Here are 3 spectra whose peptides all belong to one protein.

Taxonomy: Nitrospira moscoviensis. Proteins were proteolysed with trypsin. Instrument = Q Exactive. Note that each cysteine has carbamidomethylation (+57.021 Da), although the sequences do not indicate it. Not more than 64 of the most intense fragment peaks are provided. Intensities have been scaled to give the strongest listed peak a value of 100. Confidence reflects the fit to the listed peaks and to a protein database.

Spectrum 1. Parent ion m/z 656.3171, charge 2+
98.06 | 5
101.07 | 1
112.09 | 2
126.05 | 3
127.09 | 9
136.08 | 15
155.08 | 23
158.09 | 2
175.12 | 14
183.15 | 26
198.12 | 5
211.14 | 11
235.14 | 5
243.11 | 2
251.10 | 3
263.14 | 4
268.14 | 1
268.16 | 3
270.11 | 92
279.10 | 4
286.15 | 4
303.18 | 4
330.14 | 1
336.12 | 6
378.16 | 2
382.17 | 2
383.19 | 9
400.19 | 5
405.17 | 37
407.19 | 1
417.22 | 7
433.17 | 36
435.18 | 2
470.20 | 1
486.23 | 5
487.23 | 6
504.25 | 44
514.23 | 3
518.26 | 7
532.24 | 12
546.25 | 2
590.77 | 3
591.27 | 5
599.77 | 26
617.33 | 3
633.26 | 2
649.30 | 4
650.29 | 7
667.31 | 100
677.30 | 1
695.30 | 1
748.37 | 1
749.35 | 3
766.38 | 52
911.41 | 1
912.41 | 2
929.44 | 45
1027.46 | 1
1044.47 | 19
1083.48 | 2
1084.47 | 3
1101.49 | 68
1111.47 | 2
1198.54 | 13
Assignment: LPGDYVYSNQR (high)
Identified fragments:
m/z 101.07: imm(Q)
m/z 112.09: imm(R-NH3)
m/z 127.09: PG-CO internal
m/z 136.08: imm(Y)
m/z 155.08: PG internal
m/z 158.09: y1-NH3
m/z 175.12: y1
m/z 183.15: a2
m/z 211.14: b2
m/z 235.14: YV-CO internal
m/z 243.11: NQ internal
m/z 251.10: YS internal
m/z 263.14: YV internal
m/z 268.16: b3
m/z 270.11: PGD internal
m/z 279.10: DY internal
m/z 286.15: y2-NH3
m/z 303.18: y2
m/z 330.14: SNQ internal
m/z 336.12: GDY internal
m/z 378.16: DYV internal
m/z 383.19: b4
m/z 400.19: y3-NH3
m/z 417.22: y3
m/z 433.17: PGDY internal
m/z 435.18: GDYV internal
m/z 487.23: y4-NH3
m/z 504.25: y4
m/z 514.23: y8-NH3 2+
m/z 518.26: a5
m/z 532.24: PGDYV internal
m/z 546.25: b5
m/z 590.77: y10-H2O 2+
m/z 591.27: y10-NH3 2+
m/z 599.77: y10 2+
m/z 649.30: y5-H2O
m/z 650.29: y5-NH3
m/z 667.31: y5
m/z 695.30: PGDYVY internal
m/z 748.37: y6-H2O
m/z 749.35: y6-NH3
m/z 766.38: y6
m/z 912.41: y7-NH3
m/z 929.44: y7
m/z 1044.47: y8
m/z 1083.48: y9-H2O
m/z 1101.49: y9
m/z 1198.54: y10

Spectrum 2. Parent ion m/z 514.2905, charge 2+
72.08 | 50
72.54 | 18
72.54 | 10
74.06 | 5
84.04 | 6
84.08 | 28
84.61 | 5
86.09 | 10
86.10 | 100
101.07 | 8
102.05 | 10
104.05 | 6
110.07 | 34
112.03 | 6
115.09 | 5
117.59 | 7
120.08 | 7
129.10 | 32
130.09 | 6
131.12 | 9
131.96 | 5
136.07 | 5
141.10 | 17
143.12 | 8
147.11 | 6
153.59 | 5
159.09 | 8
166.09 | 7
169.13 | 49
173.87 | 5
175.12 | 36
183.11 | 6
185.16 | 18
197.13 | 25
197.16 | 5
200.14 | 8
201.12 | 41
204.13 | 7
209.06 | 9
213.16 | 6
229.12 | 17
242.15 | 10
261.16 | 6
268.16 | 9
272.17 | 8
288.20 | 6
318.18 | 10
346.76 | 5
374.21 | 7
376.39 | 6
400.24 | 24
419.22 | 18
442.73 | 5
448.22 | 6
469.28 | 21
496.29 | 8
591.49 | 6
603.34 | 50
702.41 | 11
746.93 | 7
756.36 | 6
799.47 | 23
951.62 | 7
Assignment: VEPVAITGGGK (high)
Identified fragments:
m/z 72.08: imm(V)
m/z 74.06: imm(T)
m/z 84.04: imm(E-H2O)
m/z 84.08: imm(K-NH3)
m/z 86.10: imm(L/I)
m/z 102.05: imm(E)
m/z 129.10: y1-H2O
m/z 130.09: y1-NH3
m/z 147.11: y1
m/z 169.13: PV-CO internal
m/z 197.13: PV internal
m/z 201.12: a2
m/z 204.13: y2
m/z 229.12: b2
m/z 261.16: y3
m/z 268.16: PVA internal
m/z 318.18: y4
m/z 400.24: y9 2+
m/z 419.22: y5
m/z 603.34: y7
m/z 702.41: y8
m/z 799.47: y9

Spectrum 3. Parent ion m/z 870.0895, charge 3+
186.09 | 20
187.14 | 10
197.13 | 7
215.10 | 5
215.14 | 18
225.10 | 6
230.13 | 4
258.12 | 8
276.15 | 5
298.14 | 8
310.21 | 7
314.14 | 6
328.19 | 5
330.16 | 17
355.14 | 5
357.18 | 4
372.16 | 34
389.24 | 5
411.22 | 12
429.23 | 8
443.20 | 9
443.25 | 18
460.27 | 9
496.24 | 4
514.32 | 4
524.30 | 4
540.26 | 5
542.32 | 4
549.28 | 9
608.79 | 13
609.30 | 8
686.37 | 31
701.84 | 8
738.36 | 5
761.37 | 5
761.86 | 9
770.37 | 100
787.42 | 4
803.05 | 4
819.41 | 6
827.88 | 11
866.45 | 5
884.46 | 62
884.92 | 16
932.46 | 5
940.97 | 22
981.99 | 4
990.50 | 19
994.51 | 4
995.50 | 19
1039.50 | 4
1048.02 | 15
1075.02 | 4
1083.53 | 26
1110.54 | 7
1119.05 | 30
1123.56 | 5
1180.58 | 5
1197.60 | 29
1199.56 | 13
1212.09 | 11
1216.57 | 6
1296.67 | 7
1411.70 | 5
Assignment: NAWAADVIIDHSVPGNENRPNYR (high)
Identified fragments:
m/z 186.09: b2
m/z 197.13: VP internal
m/z 215.10: DV internal
m/z 225.10: HS internal
m/z 230.13: AW-CO internal
m/z 258.12: AW internal
m/z 328.19: DVI internal
m/z 355.14: b3-NH3
m/z 357.18: AADV internal
m/z 372.16: b3
m/z 443.20: b4
m/z 549.28: y4
m/z 608.79: y10 2+
m/z 701.84: y12 2+
m/z 761.37: y13-H2O 2+
m/z 761.86: y13-NH3 2+
m/z 770.37: y13 2+
m/z 819.41: y6
m/z 827.88: y14 2+
m/z 932.46: y16-NH3 2+
m/z 940.97: y16 2+
m/z 981.99: y17-NH3 2+
m/z 990.50: y17 2+
m/z 1039.50: y18-NH3 2+
m/z 1048.02: y18 2+
m/z 1075.02: y19-NH3 2+
m/z 1083.53: y19 2+
m/z 1110.54: y20-NH3 2+
m/z 1119.05: y20 2+
m/z 1212.09: y21 2+
m/z 1216.57: y10
Probable second peptide in the scan: LTLDVGQQPTPEALEK, 2+, precursor 869.96. Ions: b2 215.14, y2 276.15, y3 389.24, b4 443.25, y4 460.27, y6 686.37, y7 787.42, y11 1197.60, y12 1296.67, y13 1411.70

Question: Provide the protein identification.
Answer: Plastocyanin-like domain-containing protein (NITMOv2_3660, A0A0K2GHG0).